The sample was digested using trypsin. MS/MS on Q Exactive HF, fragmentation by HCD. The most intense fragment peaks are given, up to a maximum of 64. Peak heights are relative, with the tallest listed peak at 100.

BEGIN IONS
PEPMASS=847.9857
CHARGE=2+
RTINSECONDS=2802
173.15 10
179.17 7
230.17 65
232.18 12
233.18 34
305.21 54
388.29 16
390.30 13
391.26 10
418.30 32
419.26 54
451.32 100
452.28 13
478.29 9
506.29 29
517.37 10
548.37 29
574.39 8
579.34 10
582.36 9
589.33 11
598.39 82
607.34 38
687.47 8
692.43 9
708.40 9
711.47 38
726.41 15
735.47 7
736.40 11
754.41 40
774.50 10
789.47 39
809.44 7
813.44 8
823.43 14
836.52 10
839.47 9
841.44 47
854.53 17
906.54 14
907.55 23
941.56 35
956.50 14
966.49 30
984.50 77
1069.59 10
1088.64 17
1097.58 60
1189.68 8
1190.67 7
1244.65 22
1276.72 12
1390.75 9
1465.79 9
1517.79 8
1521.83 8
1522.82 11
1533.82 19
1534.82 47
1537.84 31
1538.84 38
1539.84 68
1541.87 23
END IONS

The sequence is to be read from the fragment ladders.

The 2+ precursor ion, m/z 847.9857, has neutral mass 1693.957 Da.

Stepping through the y ions from the C-terminus, beginning from water plus a proton (19.018):
y1 451.32: +432.30 = K(+304.21)
y2 598.39: +147.07 = F
y3 711.47: +113.08 = L/I
y4 854.53: +143.06 = E(+14.02)
y5 941.56: +87.03 = S
y6 1088.64: +147.08 = F
y7 1189.68: +101.04 = T
y8 1276.72: +87.04 = S
Intact peptide (MH+) less the final y ion: 418.24 = N with the terminal +304.21

b series (read from the N-terminus; start 1.007, a proton):
b1 419.26: +418.25 = N with the terminal +304.21
b2 506.29: +87.03 = S
b3 607.34: +101.05 = T
b4 754.41: +147.07 = F
b5 841.44: +87.03 = S
b6 984.50: +143.06 = E(+14.02)
b7 1097.58: +113.08 = L/I
b8 1244.65: +147.07 = F
Mass difference, last b ion to MH+ minus H2O: 432.30 = K(+304.21)

The assignment is [TMTpro]-NSTFSE[Methyl]IFK[TMTpro], and calculation gives its mass as 1693.954 Da. Caveat: nothing in these steps tells L from I.

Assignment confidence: 0.90
Assignments:
| m/z | ion |
|---|---|
| 305.21 | whole tag |
| 391.26 | a1 |
| 419.26 | b1 |
| 451.32 | y1 |
| 478.29 | a2 |
| 506.29 | b2 |
| 579.34 | a3 |
| 589.33 | b3-H2O |
| 598.39 | y2 |
| 607.34 | b3 |
| 711.47 | y3 |
| 726.41 | a4 |
| 736.40 | b4-H2O |
| 754.41 | b4 |
| 813.44 | a5 |
| 823.43 | b5-H2O |
| 836.52 | y4-H2O |
| 839.47 | precursor-NH3^2 |
| 841.44 | b5 |
| 854.53 | y4 |
| 941.56 | y5 |
| 956.50 | a6 |
| 966.49 | b6-H2O |
| 984.50 | b6 |
| 1069.59 | a7 |
| 1088.64 | y6 |
| 1097.58 | b7 |
| 1189.68 | y7 |
| 1244.65 | b8 |
| 1276.72 | y8 |